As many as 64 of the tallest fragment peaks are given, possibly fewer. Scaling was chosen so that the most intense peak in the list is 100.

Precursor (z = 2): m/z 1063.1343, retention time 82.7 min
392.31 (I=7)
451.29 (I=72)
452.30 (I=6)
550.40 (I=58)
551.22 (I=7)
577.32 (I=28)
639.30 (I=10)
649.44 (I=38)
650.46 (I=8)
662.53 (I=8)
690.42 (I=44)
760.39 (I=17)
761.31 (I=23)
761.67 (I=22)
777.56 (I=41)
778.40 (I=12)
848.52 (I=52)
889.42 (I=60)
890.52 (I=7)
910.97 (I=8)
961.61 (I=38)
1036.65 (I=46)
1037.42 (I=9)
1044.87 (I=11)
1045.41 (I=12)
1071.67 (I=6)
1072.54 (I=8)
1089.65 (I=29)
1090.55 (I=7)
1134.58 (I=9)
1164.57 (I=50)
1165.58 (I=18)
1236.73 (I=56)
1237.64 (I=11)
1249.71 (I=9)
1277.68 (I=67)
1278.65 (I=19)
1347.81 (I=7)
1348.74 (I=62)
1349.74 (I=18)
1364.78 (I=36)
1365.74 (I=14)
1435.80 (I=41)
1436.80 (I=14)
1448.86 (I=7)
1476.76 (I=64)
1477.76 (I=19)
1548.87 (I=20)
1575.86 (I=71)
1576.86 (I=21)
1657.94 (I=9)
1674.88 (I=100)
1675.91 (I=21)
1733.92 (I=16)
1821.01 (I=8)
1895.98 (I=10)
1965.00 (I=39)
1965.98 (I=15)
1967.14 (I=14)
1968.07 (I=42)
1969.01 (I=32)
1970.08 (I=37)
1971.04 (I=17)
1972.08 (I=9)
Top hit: (+304.21)-SGQLAQFQLAQVVK(+304.21)
Confidence: 0.99
Molecular formula: C84[13C]14H163N21[15N]4O26 | Calculated monoisotopic mass: 2124.2552 Da | Error: -0.6 ppm | Matched intensity: 82% | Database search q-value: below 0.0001 | Protein match: peptidylprolyl isomerase (KY5_1441c, A0A291Q428) | Taxon: Streptomyces formicae
Ion assignments:
392.31 (I=7) b1
451.29 (I=72) y1
452.30 (I=6) y1 M+1
550.40 (I=58) y2
551.22 (I=7) y2 M+1
577.32 (I=28) b3
639.30 (I=10) ?
649.44 (I=38) y3
650.46 (I=8) y3 M+1
662.53 (I=8) a4
690.42 (I=44) b4
760.39 (I=17) y4-NH3
761.31 (I=23) b5
761.67 (I=22) ?
777.56 (I=41) y4
778.40 (I=12) y4 M+1
848.52 (I=52) y5
889.42 (I=60) b6
890.52 (I=7) b6 M+1
910.97 (I=8) ?
961.61 (I=38) y6
1036.65 (I=46) b7
1037.42 (I=9) ?
1044.87 (I=11) ?
1045.41 (I=12) ?
1071.67 (I=6) y7-H2O
1072.54 (I=8) y7-NH3
1089.65 (I=29) y7
1090.55 (I=7) y7 M+1
1134.58 (I=9) ?
1164.57 (I=50) b8
1165.58 (I=18) b8 M+1
1236.73 (I=56) y8
1237.64 (I=11) y8 M+1
1249.71 (I=9) a9
1277.68 (I=67) b9
1278.65 (I=19) b9 M+1
1347.81 (I=7) y9-NH3
1348.74 (I=62) b10
1349.74 (I=18) b10 M+1
1364.78 (I=36) y9
1365.74 (I=14) y9 M+1
1435.80 (I=41) y10
1436.80 (I=14) y10 M+1
1448.86 (I=7) a11
1476.76 (I=64) b11
1477.76 (I=19) b11 M+1
1548.87 (I=20) y11
1575.86 (I=71) b12
1576.86 (I=21) b12 M+1
1657.94 (I=9) b13-NH3
1674.88 (I=100) b13
1675.91 (I=21) b13 M+1
1733.92 (I=16) y13
1821.01 (I=8) ?
1895.98 (I=10) ?
1965.00 (I=39) ?
1965.98 (I=15) ?
1967.14 (I=14) ?
1968.07 (I=42) ?
1969.01 (I=32) ?
1970.08 (I=37) ?
1971.04 (I=17) ?
1972.08 (I=9) ?

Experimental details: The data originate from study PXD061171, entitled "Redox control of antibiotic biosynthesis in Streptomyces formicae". Sample source (organism): Streptomyces formicae. Sample details: material: whole-cell biomass; medium: SFM agar; time: 5 days growth. The peptides result from digestion with trypsin. Recorded with CID fragmentation (instrument: Orbitrap Eclipse). Fragment m/z values are accurate only to about 0.5.